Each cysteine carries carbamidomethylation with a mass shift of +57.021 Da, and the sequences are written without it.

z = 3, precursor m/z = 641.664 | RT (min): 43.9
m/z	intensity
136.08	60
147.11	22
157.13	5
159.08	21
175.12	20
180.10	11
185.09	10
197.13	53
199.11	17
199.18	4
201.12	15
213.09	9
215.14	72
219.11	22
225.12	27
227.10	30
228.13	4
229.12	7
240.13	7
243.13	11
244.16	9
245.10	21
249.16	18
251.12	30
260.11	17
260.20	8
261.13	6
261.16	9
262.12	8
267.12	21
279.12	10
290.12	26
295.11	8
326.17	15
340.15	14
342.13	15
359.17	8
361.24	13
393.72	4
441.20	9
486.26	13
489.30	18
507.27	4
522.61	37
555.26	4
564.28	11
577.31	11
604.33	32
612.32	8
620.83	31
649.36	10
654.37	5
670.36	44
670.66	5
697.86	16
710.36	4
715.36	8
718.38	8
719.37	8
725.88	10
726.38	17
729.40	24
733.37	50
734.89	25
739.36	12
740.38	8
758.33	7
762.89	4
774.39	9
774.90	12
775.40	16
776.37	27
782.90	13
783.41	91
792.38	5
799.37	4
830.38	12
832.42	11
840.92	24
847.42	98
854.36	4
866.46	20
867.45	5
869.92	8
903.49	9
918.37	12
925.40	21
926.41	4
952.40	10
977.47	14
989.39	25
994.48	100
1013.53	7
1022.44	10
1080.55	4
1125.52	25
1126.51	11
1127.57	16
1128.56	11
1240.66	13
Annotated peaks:
y1 +K: 147.11
y2 +N: 261.16
y4 +PQ: 486.26
y6 +SR: 729.40
y7 +H: 866.46
y8 +F: 1013.53
y8++: 507.27
y9 +N: 1127.57
y9++: 564.28
y10 +L: 1240.66
y10++: 620.83
y11++ +V: 670.36
y12++ +E: 734.89
y13++ +P: 783.41
y13+++: 522.61
y14++ +D: 840.92
b2 +EI: 243.13
b12++: 719.37
y10-NH3++: 612.32
y12-H2O++: 725.88
y12-NH3++: 726.38
y13-H2O++: 774.39
y13-NH3++: 774.90
y14-NH3++: 832.42
b2-H2O: 225.12
b3-H2O: 340.15
b12-H2O++: 710.36
a2: 215.14
int. IDP: 326.17
int. DPE: 342.13
int. DPEV: 441.20
y13-NH3++ iso1: 775.40
Matches: {"EIDPEVLNFHSRPQNK": "high"}
Mods: none; Formula: C84H131N25O27; Bond coverage: 12 of 15; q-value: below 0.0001; Source protein: Spaetzle domain-containing protein (107980532, A0A7M7IKM1); Residues: 127-142; Organism: Nasonia vitripennis

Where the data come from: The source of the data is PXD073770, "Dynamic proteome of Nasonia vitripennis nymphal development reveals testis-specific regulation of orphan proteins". The sample was taken from Nasonia vitripennis. The protease used was trypsin. Instrument | Q Exactive HF.